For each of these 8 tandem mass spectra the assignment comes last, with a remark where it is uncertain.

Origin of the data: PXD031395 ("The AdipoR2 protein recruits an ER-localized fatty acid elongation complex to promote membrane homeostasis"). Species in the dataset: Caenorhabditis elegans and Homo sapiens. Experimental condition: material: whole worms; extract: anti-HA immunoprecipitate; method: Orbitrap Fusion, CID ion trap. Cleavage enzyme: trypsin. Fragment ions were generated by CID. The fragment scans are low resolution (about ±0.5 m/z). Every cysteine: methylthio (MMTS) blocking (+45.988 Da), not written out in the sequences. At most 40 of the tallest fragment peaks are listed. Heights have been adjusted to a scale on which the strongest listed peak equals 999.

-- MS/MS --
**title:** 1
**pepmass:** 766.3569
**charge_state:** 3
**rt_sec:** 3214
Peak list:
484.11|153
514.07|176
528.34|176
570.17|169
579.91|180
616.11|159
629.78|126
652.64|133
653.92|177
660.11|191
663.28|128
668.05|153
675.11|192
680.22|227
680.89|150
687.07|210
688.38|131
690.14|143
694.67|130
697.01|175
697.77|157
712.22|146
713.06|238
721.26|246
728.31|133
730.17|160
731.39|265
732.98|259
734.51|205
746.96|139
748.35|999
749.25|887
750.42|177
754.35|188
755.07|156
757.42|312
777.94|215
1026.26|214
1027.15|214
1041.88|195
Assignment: not identified

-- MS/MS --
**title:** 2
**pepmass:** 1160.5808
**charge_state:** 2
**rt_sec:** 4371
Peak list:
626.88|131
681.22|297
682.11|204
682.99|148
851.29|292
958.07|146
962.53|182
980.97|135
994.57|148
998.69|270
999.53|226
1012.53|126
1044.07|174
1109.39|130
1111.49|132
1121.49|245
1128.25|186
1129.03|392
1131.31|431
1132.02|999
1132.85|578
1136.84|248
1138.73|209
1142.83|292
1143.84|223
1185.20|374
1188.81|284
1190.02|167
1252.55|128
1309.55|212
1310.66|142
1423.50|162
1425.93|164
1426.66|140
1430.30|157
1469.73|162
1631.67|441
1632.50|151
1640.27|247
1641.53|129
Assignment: VVAYSAVGCDPTIM[Oxidation]GIGPAPAIR (weak)
Explained peaks: 681.22 y_7+ | 851.29 y_9+ | 1111.49 y_11+ | 1309.55 y_13+ | 1310.66 y_13+ 13C | 1469.73 b_14+

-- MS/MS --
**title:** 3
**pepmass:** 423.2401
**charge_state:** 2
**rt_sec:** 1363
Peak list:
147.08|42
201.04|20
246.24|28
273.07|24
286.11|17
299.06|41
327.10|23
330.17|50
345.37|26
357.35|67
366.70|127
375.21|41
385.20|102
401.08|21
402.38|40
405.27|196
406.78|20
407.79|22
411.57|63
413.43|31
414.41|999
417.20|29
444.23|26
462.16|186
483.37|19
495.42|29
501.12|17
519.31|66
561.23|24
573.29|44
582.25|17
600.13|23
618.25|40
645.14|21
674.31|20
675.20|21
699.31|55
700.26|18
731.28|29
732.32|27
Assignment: NLVGSEVK (strong)
Modifications: none; Bond coverage: 7 of 7; Protein: Lysine-specific demethylase 3A (KDM3A, Q9Y4C1); Species: Homo sapiens
Explained peaks: 147.08 y_1+ | 246.24 y_2+ | 299.06 a_3+ | 327.10 b_3+ | 366.70 y_7++ | 375.21 y_3+ | 414.41 p-H2O++ | 444.23 y_4-H2O+ | 462.16 y_4+ | 519.31 y_5+ | 582.25 b_6-H2O+ | 618.25 y_6+ | 699.31 b_7+ | 700.26 b_7+ 13C | 731.28 y_7+

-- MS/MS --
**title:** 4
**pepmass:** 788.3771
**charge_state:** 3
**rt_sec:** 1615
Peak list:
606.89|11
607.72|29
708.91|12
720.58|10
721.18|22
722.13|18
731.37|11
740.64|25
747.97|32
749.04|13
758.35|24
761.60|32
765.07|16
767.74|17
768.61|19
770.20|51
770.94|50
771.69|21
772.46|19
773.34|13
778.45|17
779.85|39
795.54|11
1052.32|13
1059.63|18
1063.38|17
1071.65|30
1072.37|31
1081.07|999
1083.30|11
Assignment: no reliable match

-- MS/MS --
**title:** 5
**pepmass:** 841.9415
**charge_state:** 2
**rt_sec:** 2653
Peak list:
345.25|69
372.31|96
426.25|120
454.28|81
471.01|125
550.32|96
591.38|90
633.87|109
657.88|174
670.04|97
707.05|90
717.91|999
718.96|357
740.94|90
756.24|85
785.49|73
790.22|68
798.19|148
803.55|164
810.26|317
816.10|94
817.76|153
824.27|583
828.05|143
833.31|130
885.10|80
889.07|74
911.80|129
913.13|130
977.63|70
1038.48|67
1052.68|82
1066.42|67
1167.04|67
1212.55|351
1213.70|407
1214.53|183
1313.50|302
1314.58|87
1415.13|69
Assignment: AAGAVTPSDPAVTEAVAR (moderate)
Explained peaks: 345.25 y_3+ | 471.01 b_6+ | 707.05 y_14++ | 798.19 y_8-H2O+ | 816.10 y_8+ | 913.13 y_9+ | 1212.55 y_12+ | 1313.50 y_13+ | 1314.58 y_13+ 13C

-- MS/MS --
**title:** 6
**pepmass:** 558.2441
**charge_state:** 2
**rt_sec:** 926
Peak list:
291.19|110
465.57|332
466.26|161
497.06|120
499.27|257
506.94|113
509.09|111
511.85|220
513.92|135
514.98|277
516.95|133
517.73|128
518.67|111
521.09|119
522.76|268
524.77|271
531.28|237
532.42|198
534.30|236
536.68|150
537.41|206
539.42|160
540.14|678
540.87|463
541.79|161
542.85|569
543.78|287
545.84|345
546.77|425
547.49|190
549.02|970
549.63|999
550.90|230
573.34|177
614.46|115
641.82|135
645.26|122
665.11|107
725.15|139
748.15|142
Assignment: none found

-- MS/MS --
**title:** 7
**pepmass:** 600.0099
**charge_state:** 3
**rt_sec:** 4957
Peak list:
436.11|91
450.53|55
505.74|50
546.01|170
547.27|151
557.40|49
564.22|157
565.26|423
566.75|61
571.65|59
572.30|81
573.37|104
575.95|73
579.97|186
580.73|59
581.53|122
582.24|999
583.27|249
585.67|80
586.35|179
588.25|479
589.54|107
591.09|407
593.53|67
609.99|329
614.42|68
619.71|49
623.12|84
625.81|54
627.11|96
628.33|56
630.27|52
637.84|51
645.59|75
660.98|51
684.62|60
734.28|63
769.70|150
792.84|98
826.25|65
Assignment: VLNASTLALALANLNGSR (very weak) / NVQALEIELQSQLALK picked at isotope +1 (very weak)
More than one sequence is compatible with the scan.
Explained peaks, assuming the first: 586.35 b_6+ | 627.11 b_13++

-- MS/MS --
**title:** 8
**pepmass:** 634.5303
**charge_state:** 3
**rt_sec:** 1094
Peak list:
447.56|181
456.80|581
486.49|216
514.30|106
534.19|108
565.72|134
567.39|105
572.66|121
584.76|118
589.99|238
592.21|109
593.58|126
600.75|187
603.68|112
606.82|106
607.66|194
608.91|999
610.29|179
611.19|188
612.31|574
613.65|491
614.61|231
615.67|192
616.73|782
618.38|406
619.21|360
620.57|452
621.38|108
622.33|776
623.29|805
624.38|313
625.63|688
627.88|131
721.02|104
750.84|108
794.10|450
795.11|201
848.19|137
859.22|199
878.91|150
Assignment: not identified